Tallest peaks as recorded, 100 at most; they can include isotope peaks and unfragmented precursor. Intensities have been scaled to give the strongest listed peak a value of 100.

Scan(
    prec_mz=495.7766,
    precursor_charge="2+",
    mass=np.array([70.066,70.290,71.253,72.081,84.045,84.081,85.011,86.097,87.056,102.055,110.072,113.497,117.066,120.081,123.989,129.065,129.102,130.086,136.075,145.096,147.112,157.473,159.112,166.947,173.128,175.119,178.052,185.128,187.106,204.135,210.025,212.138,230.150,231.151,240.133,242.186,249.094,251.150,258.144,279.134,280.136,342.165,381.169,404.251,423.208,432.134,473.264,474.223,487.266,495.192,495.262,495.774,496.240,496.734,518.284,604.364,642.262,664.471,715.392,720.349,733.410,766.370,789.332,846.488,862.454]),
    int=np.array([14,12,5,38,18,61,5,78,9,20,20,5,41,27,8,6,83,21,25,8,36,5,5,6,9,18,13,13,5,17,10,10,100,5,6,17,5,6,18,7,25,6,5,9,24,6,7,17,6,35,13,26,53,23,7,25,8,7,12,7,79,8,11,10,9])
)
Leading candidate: [+57.0215]-SLESLKEK
Estimated probability: 0.85
Share of listed intensity explained: 55%
Bond coverage: 7 of 7
Explained peaks:
147.112: y1
404.251: y3
604.364: y5
733.410: y6
846.488: y7
258.144: b2
474.223: b4
715.392: b6
129.102: y1-18
130.086: y1-17
240.133: b2-18
117.066: a1
230.150: a2
487.266: precursor-17^2
495.774: precursor^2
242.186: internal-LK
84.045: immonium E-18
84.081: immonium K-17
86.097: immonium L/I
102.055: immonium E
231.151: a2 13C

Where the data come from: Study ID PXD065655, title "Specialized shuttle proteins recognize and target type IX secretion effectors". Sample organism: Flavobacterium johnsoniae. Sample details: strain: CJ1827 (streptomycin-resistant derivative of ATCC 17061); material: cell lysate; medium: Casitone Yeast Extract (CYE); extract: anti-GFP co-immunoprecipitation after DSSO cross-linking. Proteolysis: trypsin. The spectra were recorded on Q Exactive Plus. Fragments with a clear isotope pattern were recalculated as singly charged ions.